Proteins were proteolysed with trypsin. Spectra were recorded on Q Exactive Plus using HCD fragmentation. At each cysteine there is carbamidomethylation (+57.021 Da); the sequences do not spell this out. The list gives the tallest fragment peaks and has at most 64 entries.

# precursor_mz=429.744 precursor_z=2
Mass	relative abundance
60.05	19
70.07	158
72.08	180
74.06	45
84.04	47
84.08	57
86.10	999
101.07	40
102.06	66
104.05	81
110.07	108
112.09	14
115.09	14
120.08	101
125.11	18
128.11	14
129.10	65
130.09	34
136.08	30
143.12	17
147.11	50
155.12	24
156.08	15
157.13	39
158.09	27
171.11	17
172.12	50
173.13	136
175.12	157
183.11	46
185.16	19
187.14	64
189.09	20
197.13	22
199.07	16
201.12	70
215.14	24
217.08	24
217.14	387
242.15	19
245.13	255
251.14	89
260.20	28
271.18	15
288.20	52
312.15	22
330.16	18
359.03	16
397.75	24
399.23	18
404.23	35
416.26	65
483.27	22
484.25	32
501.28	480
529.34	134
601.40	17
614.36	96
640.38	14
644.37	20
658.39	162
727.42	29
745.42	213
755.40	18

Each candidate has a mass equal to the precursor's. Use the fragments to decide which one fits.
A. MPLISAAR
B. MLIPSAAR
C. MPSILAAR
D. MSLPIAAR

The answer is MLIPSAAR, option B. b and y ions matched in the spectrum: 2 for A, 6 for B, 1 for C and 1 for D.

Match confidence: strong
Annotated peaks:
y1 175.12
y4 404.23
y5 501.28
y5++ 251.14
y6 614.36
b2 245.13
y1-NH3 158.09
y5-H2O 483.27
y5-NH3 484.25
a2 217.14
imm. S 60.05
imm. P 70.07
imm. L/I 86.10
imm. M 104.05
imm. R-NH3 112.09